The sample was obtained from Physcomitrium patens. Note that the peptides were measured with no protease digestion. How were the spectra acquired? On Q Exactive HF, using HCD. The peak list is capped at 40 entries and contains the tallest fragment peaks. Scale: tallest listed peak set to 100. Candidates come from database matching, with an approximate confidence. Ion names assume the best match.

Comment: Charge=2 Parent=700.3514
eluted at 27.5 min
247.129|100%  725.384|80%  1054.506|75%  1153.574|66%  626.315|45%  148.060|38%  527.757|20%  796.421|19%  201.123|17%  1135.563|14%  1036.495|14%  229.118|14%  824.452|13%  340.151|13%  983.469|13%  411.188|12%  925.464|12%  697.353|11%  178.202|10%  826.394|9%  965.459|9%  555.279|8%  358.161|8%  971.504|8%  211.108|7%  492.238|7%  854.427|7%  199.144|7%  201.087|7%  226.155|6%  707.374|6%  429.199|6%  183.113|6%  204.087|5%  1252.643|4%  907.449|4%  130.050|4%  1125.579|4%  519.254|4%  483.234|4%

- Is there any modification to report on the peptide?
  No, none to report.

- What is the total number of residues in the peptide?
  The peptide is 13 residues long.

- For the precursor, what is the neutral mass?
  1398.688 Da, calculated as (m/z − 1.00728) × 2.

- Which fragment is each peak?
  148.060 y1 +E, 247.129 y2 +V, 971.504 y9, 229.118 b2 +EV, 358.161 b3 +E, 429.199 b4 +A, 725.384 b7 +PKA, 854.427 b8 +E, 983.469 b9 +E, 492.238 b9(2+), 1054.506 b10 +A, 527.757 b10(2+), 1153.574 b11 +V, 1252.643 b12 +V, 130.050 y1-H2O, 211.108 b2-H2O, 340.151 b3-H2O, 411.188 b4-H2O, 707.374 b7-H2O, 965.459 b9-H2O, 483.234 b9-H2O(2+), 1036.495 b10-H2O, 1135.563 b11-H2O, 201.123 a2, 1125.579 a11, 199.144 int(VV), 201.087 int(EA), 226.155 int(PK), 555.279 int(PKAEE), 626.315 int(PKAEEA)

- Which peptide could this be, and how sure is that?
  EVEAPKAEEAVVE
Posterior probability: 99%
Other contenders: none in contention

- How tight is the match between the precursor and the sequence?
  The deviation from the calculated m/z of 700.3512 is +0.3 ppm.

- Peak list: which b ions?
  b2, b3, b4, b7, b8, b9, b10, b11 and b12.